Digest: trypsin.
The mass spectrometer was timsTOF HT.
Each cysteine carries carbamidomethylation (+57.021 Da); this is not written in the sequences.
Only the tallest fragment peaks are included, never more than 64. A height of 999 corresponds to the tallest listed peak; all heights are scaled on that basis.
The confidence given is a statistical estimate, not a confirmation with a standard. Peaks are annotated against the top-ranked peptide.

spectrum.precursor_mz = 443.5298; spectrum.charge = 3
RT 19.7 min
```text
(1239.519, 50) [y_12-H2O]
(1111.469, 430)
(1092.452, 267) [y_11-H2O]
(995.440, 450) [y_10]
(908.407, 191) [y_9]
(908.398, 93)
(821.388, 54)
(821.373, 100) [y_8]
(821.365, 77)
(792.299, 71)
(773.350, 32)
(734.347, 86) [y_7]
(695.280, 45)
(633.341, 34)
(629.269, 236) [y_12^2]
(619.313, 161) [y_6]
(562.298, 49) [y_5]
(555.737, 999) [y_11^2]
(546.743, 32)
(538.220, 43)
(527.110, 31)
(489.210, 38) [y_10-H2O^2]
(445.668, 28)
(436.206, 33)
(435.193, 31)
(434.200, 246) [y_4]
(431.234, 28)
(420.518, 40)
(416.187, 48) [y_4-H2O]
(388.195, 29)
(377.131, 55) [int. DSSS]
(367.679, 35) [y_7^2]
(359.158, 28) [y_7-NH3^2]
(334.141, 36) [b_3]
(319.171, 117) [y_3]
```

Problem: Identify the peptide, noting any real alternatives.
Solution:
1. AFDSSSDGKN(deam)GSR [99%]

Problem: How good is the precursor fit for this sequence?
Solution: The calculated value is m/z 443.5286, and the resulting error is +2.7 ppm.